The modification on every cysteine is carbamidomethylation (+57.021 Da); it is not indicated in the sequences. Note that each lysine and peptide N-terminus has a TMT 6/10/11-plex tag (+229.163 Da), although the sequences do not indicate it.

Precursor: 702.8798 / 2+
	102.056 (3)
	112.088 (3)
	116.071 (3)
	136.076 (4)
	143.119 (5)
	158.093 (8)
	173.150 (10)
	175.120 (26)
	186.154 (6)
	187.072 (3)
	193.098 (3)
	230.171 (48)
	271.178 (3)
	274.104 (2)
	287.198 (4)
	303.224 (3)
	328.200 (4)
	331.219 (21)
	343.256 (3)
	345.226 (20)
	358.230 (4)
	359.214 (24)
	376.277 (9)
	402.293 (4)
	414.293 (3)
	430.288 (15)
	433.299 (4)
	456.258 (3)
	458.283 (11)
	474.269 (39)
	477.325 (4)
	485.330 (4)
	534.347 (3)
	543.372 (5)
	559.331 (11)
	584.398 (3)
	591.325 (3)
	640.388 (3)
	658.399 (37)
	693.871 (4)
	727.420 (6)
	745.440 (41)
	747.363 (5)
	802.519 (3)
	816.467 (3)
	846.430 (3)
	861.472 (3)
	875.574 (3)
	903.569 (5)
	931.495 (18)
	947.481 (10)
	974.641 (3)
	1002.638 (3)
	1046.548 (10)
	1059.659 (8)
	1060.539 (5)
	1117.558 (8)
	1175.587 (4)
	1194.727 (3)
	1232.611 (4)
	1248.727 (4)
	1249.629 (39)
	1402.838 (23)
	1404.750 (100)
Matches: {"EVTVSADEGIR": 0.99}
Modified residues: only the fixed ones
Bond coverage: 9 of 10
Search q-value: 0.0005
Organism: Cupriavidus necator
Observed mass: 1403.745 Da
Residues whose order the peaks leave open: S5-A6
Assignments:
	102.056 (3) imm E
	112.088 (3) imm R-NH3
	116.071 (3) unassigned
	136.076 (4) unassigned
	143.119 (5) unassigned
	158.093 (8) y1-NH3
	173.150 (10) unassigned
	175.120 (26) y1
	186.154 (6) unassigned
	187.072 (3) int(AD)
	193.098 (3) unassigned
	230.171 (48) whole tag
	271.178 (3) y2-NH3
	274.104 (2) int(SAD)
	287.198 (4) unassigned
	303.224 (3) unassigned
	328.200 (4) y3-NH3
	331.219 (21) a1
	343.256 (3) unassigned
	345.226 (20) y3
	358.230 (4) unassigned
	359.214 (24) b1
	376.277 (9) unassigned
	402.293 (4) unassigned
	414.293 (3) unassigned
	430.288 (15) a2
	433.299 (4) unassigned
	456.258 (3) y4-H2O
	458.283 (11) b2
	474.269 (39) y4
	477.325 (4) unassigned
	485.330 (4) unassigned
	534.347 (3) unassigned
	543.372 (5) unassigned
	559.331 (11) b3
	584.398 (3) unassigned
	591.325 (3) unassigned
	640.388 (3) b4-H2O
	658.399 (37) b4
	693.871 (4) precursor-H2O++
	727.420 (6) b5-H2O
	745.440 (41) unassigned
	747.363 (5) y7
	802.519 (3) unassigned
	816.467 (3) b6
	846.430 (3) y8
	861.472 (3) unassigned
	875.574 (3) unassigned
	903.569 (5) unassigned
	931.495 (18) b7
	947.481 (10) y9
	974.641 (3) unassigned
	1002.638 (3) unassigned
	1046.548 (10) y10
	1059.659 (8) unassigned
	1060.539 (5) b8
	1117.558 (8) b9
	1175.587 (4) unassigned
	1194.727 (3) unassigned
	1232.611 (4) unassigned
	1248.727 (4) unassigned
	1249.629 (39) unassigned
	1402.838 (23) unassigned
	1404.750 (100) precursor

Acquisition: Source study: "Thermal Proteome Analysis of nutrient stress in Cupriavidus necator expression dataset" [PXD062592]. The sample comes from Cupriavidus necator H16. Digestion of the proteins employed trypsin. Instrument | Q Exactive. Fragment peaks have been charge-reduced to 1+ wherever their charge could be determined.